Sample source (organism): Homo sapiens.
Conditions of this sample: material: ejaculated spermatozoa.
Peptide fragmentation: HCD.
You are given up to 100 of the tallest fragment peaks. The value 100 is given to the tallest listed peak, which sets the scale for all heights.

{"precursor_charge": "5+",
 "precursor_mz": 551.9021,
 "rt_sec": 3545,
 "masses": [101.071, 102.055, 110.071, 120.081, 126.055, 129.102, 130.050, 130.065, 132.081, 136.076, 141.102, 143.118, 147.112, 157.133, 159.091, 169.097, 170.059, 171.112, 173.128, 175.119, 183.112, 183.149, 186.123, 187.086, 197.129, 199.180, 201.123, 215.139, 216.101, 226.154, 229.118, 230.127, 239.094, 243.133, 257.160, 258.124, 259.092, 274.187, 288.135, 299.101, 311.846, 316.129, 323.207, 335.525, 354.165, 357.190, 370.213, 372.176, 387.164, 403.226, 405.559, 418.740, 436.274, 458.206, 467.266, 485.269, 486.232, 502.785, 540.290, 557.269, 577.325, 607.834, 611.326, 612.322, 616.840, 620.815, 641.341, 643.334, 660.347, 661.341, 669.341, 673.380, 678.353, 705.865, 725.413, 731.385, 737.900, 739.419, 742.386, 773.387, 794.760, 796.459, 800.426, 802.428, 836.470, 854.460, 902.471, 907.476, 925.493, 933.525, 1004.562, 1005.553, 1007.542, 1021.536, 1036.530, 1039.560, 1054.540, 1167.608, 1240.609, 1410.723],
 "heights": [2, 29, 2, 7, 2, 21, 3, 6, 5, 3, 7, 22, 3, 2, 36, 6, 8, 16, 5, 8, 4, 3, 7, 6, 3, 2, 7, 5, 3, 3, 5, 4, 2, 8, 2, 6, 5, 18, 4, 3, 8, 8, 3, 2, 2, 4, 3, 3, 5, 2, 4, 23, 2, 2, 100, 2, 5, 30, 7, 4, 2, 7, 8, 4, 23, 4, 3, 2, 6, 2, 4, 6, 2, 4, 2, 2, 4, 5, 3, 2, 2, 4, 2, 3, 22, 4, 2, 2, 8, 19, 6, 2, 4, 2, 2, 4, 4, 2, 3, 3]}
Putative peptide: VAWEAGKPLSIEEIEVAPPKAHEVR, probability 99%
PTMs: none; Chemical formula: C125H199N33O37; Error: +1.3 ppm; Share of listed intensity explained: 78%; Cleavages seen: 19 of 24; From protein: Alcohol dehydrogenase class-3 (ADH5, P11766); Species: Homo sapiens; Neutral mass: 2754.474 Da
Assignments:
175.119	y1 +R
274.187	y2 +V
403.226	y3 +E
540.290	y4 +H
611.326	y5 +A
739.419	y6 +K
370.213	y6(2+)
836.470	y7 +P
418.740	y7(2+)
933.525	y8 +P
467.266	y8(2+)
311.846	y8(3+)
1004.562	y9 +A
502.785	y9(2+)
335.525	y9(3+)
616.840	y11(2+) +EV
673.380	y12(2+) +I
737.900	y13(2+) +E
802.428	y14(2+) +E
1007.542	y18(2+)
800.426	y22(3+)
171.112	b2 +VA
357.190	b3 +W
486.232	b4 +E
557.269	b5 +A
742.386	b7 +GK
1039.560	b10 +PLS
641.341	b12(2+) +IE
1410.723	b13 +E
705.865	b13(2+)
257.160	y2-NH3
607.834	y11-H2O(2+)
1021.536	b10-H2O
143.118	a2
141.102	int. AP-CO
169.097	int. AP
173.128	int. LS-CO
183.112	int. LS-H2O
186.123	int. GK
201.123	int. LS
215.139	int. IE-CO
226.154	int. KP
229.118	int. EV
230.127	int. AW-CO
243.133	int. IE
258.124	int. AW
259.092	int. EE
288.135	int. WE-CO
316.129	int. WE
323.207	int. PPK
354.165	int. IEE-H2O
372.176	int. IEE
387.164	int. AWE
458.206	int. AWEA
660.347	int. PPKAHE
669.341	int. PLSIEE
102.055	Imm-E
110.071	Imm-H
159.091	Imm-W